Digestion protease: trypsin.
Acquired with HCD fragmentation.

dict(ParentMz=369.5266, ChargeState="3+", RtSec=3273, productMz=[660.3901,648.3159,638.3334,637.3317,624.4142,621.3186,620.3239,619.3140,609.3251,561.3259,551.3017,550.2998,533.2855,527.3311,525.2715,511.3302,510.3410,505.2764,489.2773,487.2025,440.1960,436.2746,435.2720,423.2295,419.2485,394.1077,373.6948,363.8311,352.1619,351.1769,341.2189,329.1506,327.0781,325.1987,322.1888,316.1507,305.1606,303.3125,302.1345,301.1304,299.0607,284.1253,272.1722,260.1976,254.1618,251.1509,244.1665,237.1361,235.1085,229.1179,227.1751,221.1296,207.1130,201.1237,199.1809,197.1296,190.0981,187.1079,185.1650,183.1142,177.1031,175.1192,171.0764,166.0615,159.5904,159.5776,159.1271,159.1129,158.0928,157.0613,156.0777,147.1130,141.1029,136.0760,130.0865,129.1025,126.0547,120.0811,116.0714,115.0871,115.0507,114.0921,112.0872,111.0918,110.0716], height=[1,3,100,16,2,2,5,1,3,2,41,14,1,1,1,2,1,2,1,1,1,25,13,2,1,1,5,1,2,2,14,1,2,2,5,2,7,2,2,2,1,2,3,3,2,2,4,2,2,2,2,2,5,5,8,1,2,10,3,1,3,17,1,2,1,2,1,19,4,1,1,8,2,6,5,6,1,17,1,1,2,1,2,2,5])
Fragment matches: y1+ at 147.1130; y2+ at 260.1976; y5+ at 609.3251; y6++ at 373.6948; y7++ at 423.2295; y9++ at 525.2715; b2+ at 115.0507; y1-H2O+ at 129.1025; y1-NH3+ at 130.0865; immonium H at 110.0716; immonium F at 120.0811; immonium Y at 136.0760
Candidate sequences:
#1 GGFVHYGEIK (confidence 90%)
Modifications: none
Molecular formula: C52H75N13O14
Error: +2.1 ppm
Backbone bonds with an ion: 7 of 9
Peptide ends: one end was not made by the enzyme